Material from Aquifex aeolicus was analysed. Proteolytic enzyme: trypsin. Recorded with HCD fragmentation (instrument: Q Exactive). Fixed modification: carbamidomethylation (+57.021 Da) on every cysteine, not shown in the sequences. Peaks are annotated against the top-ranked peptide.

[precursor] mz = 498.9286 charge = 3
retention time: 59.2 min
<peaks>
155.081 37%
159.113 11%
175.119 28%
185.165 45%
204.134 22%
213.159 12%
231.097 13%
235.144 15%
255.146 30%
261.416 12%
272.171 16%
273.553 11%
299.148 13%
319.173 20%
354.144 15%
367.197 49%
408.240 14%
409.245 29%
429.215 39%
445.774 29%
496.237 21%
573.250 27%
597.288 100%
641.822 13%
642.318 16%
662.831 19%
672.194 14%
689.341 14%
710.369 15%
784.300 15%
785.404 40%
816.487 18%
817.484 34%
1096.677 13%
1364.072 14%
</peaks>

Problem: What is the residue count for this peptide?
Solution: 13 residues.

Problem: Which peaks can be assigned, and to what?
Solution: y2 +GK (204.134), y3 +Y (367.197), y4 +E (496.237), y5 +T (597.288), y5 2+ (299.148), y6 +I (710.369), b2 +VI (213.159), b7 (785.404), y12-H2O 2+ (689.341), a2 (185.165), internal TE (231.097)

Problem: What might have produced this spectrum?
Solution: VIKGEEEITEYGK
Confidence: 0.99
Not ruled out: none

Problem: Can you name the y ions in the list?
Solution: y2, y3, y4, y5 and y6.

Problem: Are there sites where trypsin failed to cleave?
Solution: No cut occurred after K3, so the count is 1.

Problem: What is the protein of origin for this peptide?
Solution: Putative gluconeogenesis factor (aq_778, O66974), residues 144 to 156.

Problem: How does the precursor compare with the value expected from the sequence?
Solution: Taking 498.9277 as the calculated m/z, the error equals +1.8 ppm.